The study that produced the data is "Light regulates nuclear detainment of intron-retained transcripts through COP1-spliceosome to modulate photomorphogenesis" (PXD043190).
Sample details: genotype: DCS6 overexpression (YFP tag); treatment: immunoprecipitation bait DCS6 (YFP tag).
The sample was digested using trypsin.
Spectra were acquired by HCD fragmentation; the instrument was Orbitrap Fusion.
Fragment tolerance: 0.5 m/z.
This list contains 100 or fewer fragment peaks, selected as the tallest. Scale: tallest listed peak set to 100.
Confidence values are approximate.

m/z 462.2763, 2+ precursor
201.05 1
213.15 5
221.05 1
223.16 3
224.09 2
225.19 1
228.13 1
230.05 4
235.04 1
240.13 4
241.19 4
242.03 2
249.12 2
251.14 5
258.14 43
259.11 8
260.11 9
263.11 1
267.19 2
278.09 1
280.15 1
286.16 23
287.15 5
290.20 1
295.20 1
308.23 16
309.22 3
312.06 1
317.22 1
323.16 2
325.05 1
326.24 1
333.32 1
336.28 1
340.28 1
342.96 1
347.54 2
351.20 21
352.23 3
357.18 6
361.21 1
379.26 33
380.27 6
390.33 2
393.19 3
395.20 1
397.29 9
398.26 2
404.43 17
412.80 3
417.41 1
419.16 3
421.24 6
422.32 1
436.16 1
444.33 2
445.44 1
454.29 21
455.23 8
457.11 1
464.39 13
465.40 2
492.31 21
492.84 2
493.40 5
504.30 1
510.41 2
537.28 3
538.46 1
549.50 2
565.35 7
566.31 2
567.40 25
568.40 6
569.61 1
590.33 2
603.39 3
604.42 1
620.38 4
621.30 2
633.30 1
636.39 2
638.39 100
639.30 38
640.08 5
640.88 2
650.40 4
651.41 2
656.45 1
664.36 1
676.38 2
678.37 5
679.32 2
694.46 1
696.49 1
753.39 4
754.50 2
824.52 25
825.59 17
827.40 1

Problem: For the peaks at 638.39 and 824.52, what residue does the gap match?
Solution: Subtraction gives 186.13, which matches the residue mass of tryptophan (W) (186.08).

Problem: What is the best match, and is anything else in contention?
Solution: VWAIGHIK (prob. 0.99)

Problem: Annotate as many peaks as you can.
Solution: a2 258.14, y2 260.11, b2 286.16, b3 357.18, y3-H2O 379.26, y3 397.29, y3 13C 398.26, y7²⁺ 412.80, y4 454.29, y4 13C 455.23, y5 567.40, y5 13C 568.40, y6-H2O 620.38, y6 638.39, y6 13C 639.30, y7 824.52, y7 13C 825.59

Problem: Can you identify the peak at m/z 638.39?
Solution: It is y6 at m/z 638.39: the last 6 residues (AIGHIK), charge 1+.

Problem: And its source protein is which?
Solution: Coatomer subunit beta'-1 (At1g79990, Q9CAA0), residues 274 to 281; it is shared, with other genes numbering 3.